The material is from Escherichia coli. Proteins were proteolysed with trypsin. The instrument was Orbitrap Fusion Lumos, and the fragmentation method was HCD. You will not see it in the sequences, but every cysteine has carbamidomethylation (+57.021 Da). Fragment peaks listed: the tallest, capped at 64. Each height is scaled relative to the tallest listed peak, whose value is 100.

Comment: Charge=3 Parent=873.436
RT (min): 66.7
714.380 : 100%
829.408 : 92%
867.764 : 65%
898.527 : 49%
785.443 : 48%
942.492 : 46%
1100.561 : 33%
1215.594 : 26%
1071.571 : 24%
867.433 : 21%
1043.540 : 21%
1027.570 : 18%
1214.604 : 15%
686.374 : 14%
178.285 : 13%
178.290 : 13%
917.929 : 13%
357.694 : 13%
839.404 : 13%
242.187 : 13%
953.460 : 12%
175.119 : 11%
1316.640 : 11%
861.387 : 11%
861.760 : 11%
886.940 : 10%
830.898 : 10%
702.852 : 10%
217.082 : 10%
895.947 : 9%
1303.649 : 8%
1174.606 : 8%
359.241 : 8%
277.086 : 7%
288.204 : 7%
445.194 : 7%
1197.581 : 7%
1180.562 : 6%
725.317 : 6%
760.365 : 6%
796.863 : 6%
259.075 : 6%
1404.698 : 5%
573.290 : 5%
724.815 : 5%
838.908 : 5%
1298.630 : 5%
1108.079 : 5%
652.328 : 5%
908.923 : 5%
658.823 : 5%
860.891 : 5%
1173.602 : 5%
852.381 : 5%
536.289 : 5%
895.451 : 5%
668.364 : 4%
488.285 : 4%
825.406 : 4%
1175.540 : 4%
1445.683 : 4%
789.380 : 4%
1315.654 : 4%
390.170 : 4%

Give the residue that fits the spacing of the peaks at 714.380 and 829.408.
Gap 115.028: aspartate (D), residue mass 115.027.

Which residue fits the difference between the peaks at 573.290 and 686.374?
The difference is 113.084, which corresponds to leucine or isoleucine (L/I), residue mass 113.084.

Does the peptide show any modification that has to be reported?
Yes, the peptide has oxidation on M10.

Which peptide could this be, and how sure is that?
TDLDKLVIEM[+15.9949]ETNGTIDPEEAIR
Confidence: very strong

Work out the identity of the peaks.
y1 175.119; y2 288.204; y3 359.241; y4 488.285; y6 714.380; y6(2+) 357.694; y7 829.408; y8 942.492; y9 1043.540; y10 1100.561; y11 1214.604; y12 1315.654; y15(2+) 860.891; b2 217.082; b4 445.194; b5 573.290; b6 686.374; b7 785.443; b8 898.527; b9 1027.570; b10 1174.606; b11 1303.649; b11(2+) 652.328; b12 1404.698; b12(2+) 702.852; b15(2+) 838.908; b16(2+) 895.451; y11-NH3 1197.581; y12-NH3 1298.630; y15-NH3(2+) 852.381; y16-NH3(2+) 908.923; b6-H2O 668.364; b16-NH3(2+) 886.940; prec-H2O(3+) 867.433; prec-NH3(3+) 867.764; int(KL) 242.187; int(EM[+15.9949]-H2O) 259.075; int(EM[+15.9949]) 277.086; int(IEM[+15.9949]) 390.170; b16(2+) isotope 895.947

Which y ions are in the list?
y1, y2, y3, y4, y6, y7, y8, y9, y10, y11, y12 and y15.

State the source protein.
DNA-directed RNA polymerase subunit alpha (rpoA, P0A7Z6), residues 196 to 218.